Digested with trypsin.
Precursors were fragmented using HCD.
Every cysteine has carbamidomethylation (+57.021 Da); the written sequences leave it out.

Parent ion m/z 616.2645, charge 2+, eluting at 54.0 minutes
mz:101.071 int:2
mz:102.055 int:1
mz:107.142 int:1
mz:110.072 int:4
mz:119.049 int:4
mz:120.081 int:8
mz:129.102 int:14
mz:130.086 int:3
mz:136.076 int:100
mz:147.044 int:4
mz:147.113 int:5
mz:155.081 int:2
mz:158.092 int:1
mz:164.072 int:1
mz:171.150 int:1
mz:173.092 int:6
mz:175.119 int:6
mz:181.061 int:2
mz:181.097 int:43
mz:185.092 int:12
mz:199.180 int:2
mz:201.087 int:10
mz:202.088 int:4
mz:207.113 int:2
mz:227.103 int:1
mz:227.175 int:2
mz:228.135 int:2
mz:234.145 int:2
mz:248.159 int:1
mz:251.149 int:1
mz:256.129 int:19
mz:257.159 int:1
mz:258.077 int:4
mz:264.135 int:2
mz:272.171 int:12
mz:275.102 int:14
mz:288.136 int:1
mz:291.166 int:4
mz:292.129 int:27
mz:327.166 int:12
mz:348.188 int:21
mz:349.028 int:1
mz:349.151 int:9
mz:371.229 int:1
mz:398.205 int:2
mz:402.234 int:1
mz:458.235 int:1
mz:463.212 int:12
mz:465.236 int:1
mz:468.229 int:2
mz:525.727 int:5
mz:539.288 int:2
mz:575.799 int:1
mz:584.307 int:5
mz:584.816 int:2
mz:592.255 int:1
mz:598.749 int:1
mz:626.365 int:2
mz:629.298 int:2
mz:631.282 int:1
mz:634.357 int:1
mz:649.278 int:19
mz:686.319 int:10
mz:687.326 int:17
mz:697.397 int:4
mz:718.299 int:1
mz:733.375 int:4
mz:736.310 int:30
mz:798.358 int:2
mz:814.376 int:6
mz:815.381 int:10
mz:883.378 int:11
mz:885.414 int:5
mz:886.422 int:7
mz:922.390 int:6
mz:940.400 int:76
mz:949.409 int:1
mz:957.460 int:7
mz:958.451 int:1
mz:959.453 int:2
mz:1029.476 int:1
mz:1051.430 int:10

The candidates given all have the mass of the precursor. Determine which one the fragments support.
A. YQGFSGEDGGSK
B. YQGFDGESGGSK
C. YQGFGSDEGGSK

Candidate A. Counting the matched b and y ions gives 12 for A, 9 for B and 10 for C.

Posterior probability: 99%
Fragment ions:
y1 147.113
y2 234.145
y3 291.166
y4 348.188
y5 463.212
y6 592.255
y7 649.278
y8 736.310
y9 883.378
y10 940.400
b2 292.129
b3 349.151
y1-H2O 129.102
y1-NH3 130.086
y8-H2O 718.299
y10-H2O 922.390
y11-NH3 1051.430
y11-H2O(2+) 525.727
b2-NH3 275.102
a2 264.135
immonium Q 101.071
immonium E 102.055
immonium F 120.081
immonium Y 136.076